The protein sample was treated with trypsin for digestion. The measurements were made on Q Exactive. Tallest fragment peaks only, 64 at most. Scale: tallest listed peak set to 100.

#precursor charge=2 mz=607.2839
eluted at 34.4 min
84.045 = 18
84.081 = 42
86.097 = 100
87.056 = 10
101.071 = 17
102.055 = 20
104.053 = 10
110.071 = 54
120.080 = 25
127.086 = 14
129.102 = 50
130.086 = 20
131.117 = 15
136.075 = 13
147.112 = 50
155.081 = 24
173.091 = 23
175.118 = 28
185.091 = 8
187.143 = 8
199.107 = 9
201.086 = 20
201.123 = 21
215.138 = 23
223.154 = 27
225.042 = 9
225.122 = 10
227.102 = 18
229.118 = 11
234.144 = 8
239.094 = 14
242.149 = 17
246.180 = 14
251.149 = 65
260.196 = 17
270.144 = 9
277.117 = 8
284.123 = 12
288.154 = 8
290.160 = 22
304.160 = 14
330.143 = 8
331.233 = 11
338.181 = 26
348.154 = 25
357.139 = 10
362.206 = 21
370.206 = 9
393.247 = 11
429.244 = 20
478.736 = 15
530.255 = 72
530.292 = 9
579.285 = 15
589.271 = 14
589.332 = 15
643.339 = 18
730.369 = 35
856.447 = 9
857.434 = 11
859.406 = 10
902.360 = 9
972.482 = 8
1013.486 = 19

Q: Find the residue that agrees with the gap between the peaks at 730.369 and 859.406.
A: Observed difference: 129.037. Matching residue: glutamate (E). Residue mass: 129.043.

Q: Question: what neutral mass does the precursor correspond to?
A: That works out to 1212.553 Da: (m/z − 1.00728) × 2.

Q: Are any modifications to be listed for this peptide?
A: Modifications to report: none.

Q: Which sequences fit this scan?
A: AEGPESLPEER
Certainty: 0.90

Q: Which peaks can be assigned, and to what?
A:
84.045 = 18 Imm-E-H2O
84.081 = 42 ?
86.097 = 100 Imm-L/I
87.056 = 10 ?
101.071 = 17 ?
102.055 = 20 Imm-E
104.053 = 10 ?
110.071 = 54 ?
120.080 = 25 ?
127.086 = 14 ?
129.102 = 50 ?
130.086 = 20 ?
131.117 = 15 ?
136.075 = 13 ?
147.112 = 50 ?
155.081 = 24 ?
173.091 = 23 a2
175.118 = 28 y1
185.091 = 8 ?
187.143 = 8 ?
199.107 = 9 ?
201.086 = 20 b2
201.123 = 21 ?
215.138 = 23 ?
223.154 = 27 ?
225.042 = 9 ?
225.122 = 10 ?
227.102 = 18 ?
229.118 = 11 ?
234.144 = 8 ?
239.094 = 14 ?
242.149 = 17 ?
246.180 = 14 ?
251.149 = 65 ?
260.196 = 17 ?
270.144 = 9 ?
277.117 = 8 ?
284.123 = 12 EGP internal
288.154 = 8 ?
290.160 = 22 ?
304.160 = 14 y2
330.143 = 8 ?
331.233 = 11 ?
338.181 = 26 ?
348.154 = 25 ?
357.139 = 10 ?
362.206 = 21 ?
370.206 = 9 ?
393.247 = 11 ?
429.244 = 20 ?
478.736 = 15 y8 2+
530.255 = 72 y4
530.292 = 9 ?
579.285 = 15 ?
589.271 = 14 ?
589.332 = 15 ?
643.339 = 18 y5
730.369 = 35 y6
856.447 = 9 ?
857.434 = 11 ?
859.406 = 10 y7
902.360 = 9 ?
972.482 = 8 ?
1013.486 = 19 y9

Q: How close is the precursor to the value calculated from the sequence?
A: Calculated m/z 607.2884 implies an error of -7.4 ppm.

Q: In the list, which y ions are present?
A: y1, y2, y4, y5, y6, y7, y8 and y9.

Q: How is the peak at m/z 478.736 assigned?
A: The annotation at m/z 478.736 is y8 2+, which stands for the last 8 residues (PESLPEER), charge 2+.